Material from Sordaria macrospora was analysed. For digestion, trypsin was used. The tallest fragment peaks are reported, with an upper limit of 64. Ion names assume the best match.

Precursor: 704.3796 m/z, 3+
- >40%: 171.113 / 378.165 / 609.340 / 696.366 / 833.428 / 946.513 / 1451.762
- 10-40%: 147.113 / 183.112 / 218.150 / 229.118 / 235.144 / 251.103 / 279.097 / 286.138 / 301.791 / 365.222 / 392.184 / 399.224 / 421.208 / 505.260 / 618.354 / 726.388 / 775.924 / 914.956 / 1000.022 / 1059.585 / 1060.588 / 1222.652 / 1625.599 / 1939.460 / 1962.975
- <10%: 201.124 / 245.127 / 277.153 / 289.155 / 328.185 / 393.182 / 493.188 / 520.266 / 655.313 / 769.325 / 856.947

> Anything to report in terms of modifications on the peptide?
No reportable modification.

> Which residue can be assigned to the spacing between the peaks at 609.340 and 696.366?
The observed gap, 87.026, agrees with the residue mass of serine (S), 87.032.

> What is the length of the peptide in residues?
The peptide has 18 residues.

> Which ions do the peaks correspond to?
y1: 147.113
b2: 171.113
y3^2: 183.112
y2-NH3: 201.124
y2: 218.150
int(LD): 229.118
int(PF): 245.127
int(DY-CO): 251.103
int(LY): 277.153
int(DY): 279.097
int(GLD): 286.138
int(VDL): 328.185
y3: 365.222
int(DYV): 378.165
int(LDY): 392.184
b4: 399.224
y5: 609.340
y6: 696.366
y7: 833.428
y14^2: 856.947
y8: 946.513
y9: 1059.585
y9+i: 1060.588
y10: 1222.652

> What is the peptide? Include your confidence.
LGLDYVDLYLLHSPFFAK (99%)